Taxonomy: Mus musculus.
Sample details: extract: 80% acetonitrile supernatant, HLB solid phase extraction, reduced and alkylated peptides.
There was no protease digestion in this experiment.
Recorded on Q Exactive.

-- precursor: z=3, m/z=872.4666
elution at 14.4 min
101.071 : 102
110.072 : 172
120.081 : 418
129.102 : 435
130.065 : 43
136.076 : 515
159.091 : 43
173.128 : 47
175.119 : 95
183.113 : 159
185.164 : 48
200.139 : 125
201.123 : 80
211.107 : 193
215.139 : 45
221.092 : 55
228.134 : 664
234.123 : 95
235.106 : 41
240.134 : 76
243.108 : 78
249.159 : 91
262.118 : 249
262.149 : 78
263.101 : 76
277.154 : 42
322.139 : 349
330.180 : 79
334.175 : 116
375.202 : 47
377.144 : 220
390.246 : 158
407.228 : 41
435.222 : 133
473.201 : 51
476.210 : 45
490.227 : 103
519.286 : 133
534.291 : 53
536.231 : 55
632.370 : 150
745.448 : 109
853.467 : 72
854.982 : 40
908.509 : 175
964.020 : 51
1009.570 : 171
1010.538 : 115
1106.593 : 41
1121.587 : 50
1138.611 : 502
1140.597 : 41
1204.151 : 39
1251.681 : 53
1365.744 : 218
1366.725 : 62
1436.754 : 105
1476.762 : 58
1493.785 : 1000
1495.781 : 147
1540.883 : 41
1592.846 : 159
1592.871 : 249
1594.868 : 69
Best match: INFDVTGYIVGANIETYLLEKSR
Est. probability: 99%
Chemical formula: C119H187N29O37
Intensity explained: 79%
Backbone bonds with an ion: 18 of 22
Neutral mass: 2614.378 Da
Order taken from the database: I1-N2, V5-Y8
Peak assignments:
  120.081 F immonium
  136.076 Y immonium
  173.128 int VT-CO
  175.119 y1
  183.113 int VT-H2O
  200.139 a2
  201.123 int VT
  211.107 b2-NH3
  221.092 int GY
  228.134 b2
  234.123 int NF-CO
  235.106 int FD-CO
  243.108 int GAN
  249.159 int YI-CO
  262.118 int NF
  262.149 y2
  263.101 int FD
  277.154 int YI
  322.139 int TGY
  334.175 int GYI
  375.202 b3
  377.144 int NFD
  390.246 y3
  435.222 int TGYI
  473.201 b4-NH3
  476.210 int NFDV
  490.227 b4
  519.286 y4
  632.370 y5
  745.448 y6
  853.467 y15^2
  908.509 y7
  1009.570 y8
  1121.587 y9-NH3
  1138.611 y9
  1251.681 y10
  1365.744 y11
  1436.754 y12
  1476.762 y13-NH3
  1493.785 y13
  1592.871 y14